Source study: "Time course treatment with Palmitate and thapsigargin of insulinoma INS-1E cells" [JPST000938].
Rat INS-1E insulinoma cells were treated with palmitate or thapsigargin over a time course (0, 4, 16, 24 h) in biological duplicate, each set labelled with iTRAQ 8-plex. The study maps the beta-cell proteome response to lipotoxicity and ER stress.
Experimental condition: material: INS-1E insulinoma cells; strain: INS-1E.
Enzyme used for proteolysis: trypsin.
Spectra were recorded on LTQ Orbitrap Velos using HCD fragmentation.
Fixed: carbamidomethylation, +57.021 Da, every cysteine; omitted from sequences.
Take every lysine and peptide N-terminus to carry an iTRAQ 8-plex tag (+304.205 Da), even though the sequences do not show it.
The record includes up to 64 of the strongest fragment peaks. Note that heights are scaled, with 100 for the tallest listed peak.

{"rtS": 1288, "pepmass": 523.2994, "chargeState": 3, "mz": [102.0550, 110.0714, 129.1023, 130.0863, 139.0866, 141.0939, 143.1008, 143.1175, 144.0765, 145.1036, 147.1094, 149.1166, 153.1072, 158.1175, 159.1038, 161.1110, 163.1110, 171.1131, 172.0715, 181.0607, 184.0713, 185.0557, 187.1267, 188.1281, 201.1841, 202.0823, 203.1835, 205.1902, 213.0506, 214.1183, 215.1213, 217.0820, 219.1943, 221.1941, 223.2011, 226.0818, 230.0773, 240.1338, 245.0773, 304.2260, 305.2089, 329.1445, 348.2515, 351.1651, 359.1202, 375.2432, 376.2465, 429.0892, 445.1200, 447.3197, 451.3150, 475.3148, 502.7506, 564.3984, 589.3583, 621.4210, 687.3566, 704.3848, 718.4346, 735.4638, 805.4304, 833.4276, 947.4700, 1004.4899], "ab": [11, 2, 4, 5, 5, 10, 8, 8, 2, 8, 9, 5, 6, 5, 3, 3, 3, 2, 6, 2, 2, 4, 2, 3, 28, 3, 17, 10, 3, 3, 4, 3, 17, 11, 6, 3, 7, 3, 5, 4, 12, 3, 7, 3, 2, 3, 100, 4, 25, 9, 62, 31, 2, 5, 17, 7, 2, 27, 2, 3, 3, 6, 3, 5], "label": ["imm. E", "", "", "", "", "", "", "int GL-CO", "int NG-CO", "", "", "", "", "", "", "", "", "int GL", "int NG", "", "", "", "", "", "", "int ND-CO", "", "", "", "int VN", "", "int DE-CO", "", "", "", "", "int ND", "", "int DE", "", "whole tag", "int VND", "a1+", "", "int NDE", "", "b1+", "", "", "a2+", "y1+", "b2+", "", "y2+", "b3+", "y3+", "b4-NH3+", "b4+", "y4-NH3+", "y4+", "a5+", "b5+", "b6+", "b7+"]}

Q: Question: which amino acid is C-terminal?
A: K = lysine.

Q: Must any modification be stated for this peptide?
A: The answer is no.

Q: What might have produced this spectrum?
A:
1. AVNDENGLK	0.99